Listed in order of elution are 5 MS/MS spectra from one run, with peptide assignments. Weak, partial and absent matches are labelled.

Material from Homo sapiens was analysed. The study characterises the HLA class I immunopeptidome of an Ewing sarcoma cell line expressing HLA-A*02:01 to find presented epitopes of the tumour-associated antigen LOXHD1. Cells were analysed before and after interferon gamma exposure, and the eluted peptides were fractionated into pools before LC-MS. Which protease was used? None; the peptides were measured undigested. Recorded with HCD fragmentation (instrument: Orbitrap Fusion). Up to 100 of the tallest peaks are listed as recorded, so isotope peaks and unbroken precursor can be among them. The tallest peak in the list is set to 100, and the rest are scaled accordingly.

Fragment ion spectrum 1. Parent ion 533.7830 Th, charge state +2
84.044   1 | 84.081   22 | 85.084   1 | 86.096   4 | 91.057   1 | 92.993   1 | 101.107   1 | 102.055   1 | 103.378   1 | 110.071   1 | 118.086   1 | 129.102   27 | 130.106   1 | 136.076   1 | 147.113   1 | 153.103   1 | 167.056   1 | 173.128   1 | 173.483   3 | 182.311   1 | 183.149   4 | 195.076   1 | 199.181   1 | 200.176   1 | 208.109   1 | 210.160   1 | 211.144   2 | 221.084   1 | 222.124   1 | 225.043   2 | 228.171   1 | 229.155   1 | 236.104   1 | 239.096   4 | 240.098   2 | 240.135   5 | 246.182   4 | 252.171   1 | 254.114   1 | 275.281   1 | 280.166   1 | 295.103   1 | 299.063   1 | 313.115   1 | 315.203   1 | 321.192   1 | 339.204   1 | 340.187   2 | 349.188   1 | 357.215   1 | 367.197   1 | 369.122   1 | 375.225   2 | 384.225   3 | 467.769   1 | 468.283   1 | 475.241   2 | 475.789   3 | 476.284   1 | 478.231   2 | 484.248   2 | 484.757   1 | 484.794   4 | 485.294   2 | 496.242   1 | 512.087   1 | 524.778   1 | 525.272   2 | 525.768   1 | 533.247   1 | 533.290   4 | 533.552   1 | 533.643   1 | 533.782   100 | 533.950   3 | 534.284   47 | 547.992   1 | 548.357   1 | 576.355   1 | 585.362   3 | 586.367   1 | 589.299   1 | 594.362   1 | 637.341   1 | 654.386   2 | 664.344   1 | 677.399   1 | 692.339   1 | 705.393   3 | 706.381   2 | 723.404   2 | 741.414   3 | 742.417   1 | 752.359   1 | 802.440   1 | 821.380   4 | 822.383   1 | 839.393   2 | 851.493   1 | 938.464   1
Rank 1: no peptide assigned

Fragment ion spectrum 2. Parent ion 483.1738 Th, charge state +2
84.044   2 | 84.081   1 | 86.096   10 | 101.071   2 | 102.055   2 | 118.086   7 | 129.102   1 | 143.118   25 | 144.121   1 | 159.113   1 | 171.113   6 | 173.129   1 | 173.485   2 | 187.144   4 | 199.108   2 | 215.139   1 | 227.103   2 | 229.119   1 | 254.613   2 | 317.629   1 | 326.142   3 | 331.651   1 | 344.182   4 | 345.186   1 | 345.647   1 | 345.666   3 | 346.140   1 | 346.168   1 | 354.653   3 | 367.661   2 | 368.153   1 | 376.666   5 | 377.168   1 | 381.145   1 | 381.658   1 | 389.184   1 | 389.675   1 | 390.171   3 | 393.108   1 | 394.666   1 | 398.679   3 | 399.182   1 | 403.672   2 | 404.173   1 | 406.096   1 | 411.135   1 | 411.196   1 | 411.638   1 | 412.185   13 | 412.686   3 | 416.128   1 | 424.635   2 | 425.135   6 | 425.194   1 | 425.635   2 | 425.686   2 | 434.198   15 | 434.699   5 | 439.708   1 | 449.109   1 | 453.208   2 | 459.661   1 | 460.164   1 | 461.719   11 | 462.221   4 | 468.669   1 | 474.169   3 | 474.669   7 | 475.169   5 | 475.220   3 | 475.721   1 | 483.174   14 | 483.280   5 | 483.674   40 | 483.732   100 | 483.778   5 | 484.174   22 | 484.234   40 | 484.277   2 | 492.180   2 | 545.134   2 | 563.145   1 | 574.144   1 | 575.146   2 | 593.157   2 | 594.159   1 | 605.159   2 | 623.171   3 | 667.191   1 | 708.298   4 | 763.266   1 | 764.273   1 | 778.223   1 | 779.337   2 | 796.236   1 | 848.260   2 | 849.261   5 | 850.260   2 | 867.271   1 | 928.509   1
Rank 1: unknown

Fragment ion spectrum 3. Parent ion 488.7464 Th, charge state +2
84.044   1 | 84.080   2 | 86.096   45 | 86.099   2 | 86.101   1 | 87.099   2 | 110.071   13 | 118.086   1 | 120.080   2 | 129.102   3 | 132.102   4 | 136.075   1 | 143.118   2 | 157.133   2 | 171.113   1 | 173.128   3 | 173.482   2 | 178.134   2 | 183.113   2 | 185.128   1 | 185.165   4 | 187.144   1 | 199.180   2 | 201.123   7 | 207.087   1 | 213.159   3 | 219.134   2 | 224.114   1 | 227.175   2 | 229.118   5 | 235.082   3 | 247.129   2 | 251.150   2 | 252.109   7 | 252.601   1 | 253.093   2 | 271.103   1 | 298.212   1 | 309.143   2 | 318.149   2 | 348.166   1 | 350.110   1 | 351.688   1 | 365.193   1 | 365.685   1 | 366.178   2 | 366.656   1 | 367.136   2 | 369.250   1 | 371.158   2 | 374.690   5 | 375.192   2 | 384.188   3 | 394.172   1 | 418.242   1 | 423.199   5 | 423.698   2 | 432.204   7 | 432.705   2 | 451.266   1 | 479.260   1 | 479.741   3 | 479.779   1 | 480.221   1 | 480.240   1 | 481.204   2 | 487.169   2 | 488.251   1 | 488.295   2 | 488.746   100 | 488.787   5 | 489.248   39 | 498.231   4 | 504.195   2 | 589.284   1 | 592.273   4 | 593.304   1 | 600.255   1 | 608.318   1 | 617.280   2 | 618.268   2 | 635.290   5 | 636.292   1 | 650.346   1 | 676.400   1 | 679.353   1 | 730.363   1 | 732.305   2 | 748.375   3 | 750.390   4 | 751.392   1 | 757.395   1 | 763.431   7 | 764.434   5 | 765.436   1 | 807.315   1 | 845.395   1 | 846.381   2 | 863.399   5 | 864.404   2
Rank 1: IDLHNHDL
Reliability: fairly high, 95%
Molecular formula: C42H65N13O14; Theoretical neutral mass: 975.4774 Da; Bonds covered: 7 of 7; Protein: Polypyrimidine tract-binding protein 1 (PTBP1, P26599); Protein's organism: Homo sapiens
Assignments: L/I immonium = 86.096; L/I immonium M+1 = 87.099; H immonium = 110.071; y1 = 132.102; a2 = 201.123; int(HN-CO) = 224.114; b2 = 229.118; y2 = 247.129; int(LH) = 251.150; int(HN) = 252.109; int(HD) = 253.093; y5-H2O^2 = 309.143; y5^2 = 318.149; int(LHN) = 365.193; b6^2 = 365.685; y3-H2O = 366.178; int(NHD) = 367.136; y6^2 = 374.690; y6^2 M+1 = 375.192; y3 = 384.188; b7^2 = 423.199; b7^2 M+1 = 423.698; y7^2 = 432.204; y7^2 M+1 = 432.705; a4 = 451.266; b4 = 479.260; precursor-H2O^2 = 479.741; y4-H2O = 480.221; precursor-H2O^2 M+1 = 480.240; y4-NH3 = 481.204; precursor^2 = 488.746; precursor^2 M+1 = 489.248; y4 = 498.231; int(HNHD) = 504.195; b5 = 593.304; y5-H2O = 617.280; y5-NH3 = 618.268; y5 = 635.290; y5 M+1 = 636.292; b6 = 730.363; y6 = 748.375; b7 = 845.395; y7-NH3 = 846.381; y7 = 863.399; y7 M+1 = 864.404

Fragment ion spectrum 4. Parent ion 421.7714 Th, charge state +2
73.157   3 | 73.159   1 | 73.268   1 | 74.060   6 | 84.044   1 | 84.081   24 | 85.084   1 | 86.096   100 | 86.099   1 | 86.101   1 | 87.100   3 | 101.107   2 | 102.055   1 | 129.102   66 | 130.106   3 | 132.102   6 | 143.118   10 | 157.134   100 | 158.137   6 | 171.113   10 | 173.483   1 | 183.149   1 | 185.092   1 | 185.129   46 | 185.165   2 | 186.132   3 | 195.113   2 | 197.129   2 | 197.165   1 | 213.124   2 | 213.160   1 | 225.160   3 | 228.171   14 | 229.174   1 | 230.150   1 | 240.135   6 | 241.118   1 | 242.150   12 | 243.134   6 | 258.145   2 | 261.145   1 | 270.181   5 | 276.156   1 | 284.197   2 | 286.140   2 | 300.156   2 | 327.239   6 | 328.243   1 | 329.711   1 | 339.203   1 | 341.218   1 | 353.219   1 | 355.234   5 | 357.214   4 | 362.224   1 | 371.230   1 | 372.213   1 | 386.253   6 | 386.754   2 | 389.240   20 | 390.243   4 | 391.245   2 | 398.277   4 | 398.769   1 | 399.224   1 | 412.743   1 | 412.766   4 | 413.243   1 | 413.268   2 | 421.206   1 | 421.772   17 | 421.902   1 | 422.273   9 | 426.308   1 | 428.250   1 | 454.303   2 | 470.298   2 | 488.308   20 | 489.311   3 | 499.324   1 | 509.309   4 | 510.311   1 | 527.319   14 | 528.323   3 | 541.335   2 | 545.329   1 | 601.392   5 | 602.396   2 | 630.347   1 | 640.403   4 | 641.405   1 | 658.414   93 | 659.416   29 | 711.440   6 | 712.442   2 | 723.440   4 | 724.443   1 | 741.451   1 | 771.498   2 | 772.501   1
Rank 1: ALGLVKEL
Reliability: high, 98%
Molecular formula: C39H71N9O11; Theoretical neutral mass: 841.5273 Da; Bonds covered: 7 of 7; Protein: Rho guanine nucleotide exchange factor 2 (ARHGEF2, Q92974); Protein's organism: Homo sapiens
Assignments: E-H2O immonium = 84.044; K-NH3 immonium = 84.081; K-NH3 immonium M+1 = 85.084; L/I immonium = 86.096; L/I immonium M+1 = 87.100; K immonium = 101.107; E immonium = 102.055; y1 = 132.102; int(LG-CO) = 143.118; a2 = 157.134; a2 M+1 = 158.137; int(LG) = 171.113; b2 = 185.129; int(LV-CO) = 185.165; b2 M+1 = 186.132; int(LV) = 213.160; int(VK) = 228.171; int(VK) M+1 = 229.174; int(KE-CO) = 230.150; int(KE-H2O) = 240.135; b3 = 242.150; y2-H2O = 243.134; int(KE) = 258.145; y2 = 261.145; int(GLV) = 270.181; int(LGL) = 284.197; a4 = 327.239; a4 M+1 = 328.243; y6^2 = 329.711; int(VKE-H2O) = 339.203; b4 = 355.234; int(VKE) = 357.214; y3-H2O = 371.230; y3-NH3 = 372.213; y7^2 = 386.253; y7^2 M+1 = 386.754; y3 = 389.240; y3 M+1 = 390.243; y3 M+2 = 391.245; int(GLVK) = 398.277; precursor-H2O^2 = 412.766; precursor-H2O^2 M+1 = 413.268; precursor^2 = 421.772; precursor^2 M+1 = 422.273; a5 = 426.308; b5 = 454.303; y4-H2O = 470.298; y4 = 488.308; y4 M+1 = 489.311; y5 = 601.392; y5 M+1 = 602.396; y6-H2O = 640.403; y6-H2O M+1 = 641.405; y6 = 658.414; y6 M+1 = 659.416; b7 = 711.440; b7 M+1 = 712.442; y7 = 771.498; y7 M+1 = 772.501

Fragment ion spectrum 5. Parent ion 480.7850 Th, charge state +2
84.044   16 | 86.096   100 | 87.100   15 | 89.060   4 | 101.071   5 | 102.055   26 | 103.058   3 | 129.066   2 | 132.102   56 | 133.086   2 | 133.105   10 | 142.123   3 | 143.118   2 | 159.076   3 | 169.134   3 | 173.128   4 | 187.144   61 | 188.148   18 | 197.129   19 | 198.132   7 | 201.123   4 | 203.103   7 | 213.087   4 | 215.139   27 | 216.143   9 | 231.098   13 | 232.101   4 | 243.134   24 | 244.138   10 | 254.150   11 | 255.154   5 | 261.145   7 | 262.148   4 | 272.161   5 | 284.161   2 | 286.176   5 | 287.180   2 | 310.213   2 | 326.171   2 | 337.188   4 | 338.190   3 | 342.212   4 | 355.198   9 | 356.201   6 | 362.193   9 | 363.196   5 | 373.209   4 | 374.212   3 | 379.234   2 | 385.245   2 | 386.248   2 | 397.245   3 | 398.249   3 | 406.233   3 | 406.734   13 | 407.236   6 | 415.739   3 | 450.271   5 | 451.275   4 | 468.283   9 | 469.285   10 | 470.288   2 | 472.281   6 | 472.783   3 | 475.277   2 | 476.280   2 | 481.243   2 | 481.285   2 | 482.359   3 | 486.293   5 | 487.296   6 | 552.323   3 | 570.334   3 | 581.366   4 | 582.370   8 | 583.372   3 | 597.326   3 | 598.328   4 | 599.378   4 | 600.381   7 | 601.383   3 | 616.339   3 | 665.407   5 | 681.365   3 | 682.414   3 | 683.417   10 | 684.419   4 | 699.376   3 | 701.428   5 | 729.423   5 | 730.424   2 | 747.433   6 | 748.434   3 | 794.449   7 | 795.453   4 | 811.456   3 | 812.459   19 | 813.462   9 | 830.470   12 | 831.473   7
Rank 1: GTITLITEL
Reliability: high, 98%
Molecular formula: C43H77N9O15; Theoretical neutral mass: 959.5539 Da; Bonds covered: 7 of 8; Protein: AP-1 complex subunit gamma-like 2 (AP1G2, O75843); Protein's organism: Homo sapiens
Assignments: E-H2O immonium = 84.044; L/I immonium = 86.096; L/I immonium M+1 = 87.100; E immonium = 102.055; E immonium M+1 = 103.058; y1 = 132.102; y1 M+1 = 133.105; b2 = 159.076; y2-H2O = 243.134; y2-H2O M+1 = 244.138; b3-H2O = 254.150; y2 = 261.145; b3 = 272.161; b4-H2O = 355.198; y3 = 362.193; b4 = 373.209; b5-H2O = 468.283; y4 = 475.277; b5 = 486.293; b6-H2O = 581.366; b6 = 599.378; b7-H2O = 682.414; b8-H2O = 811.456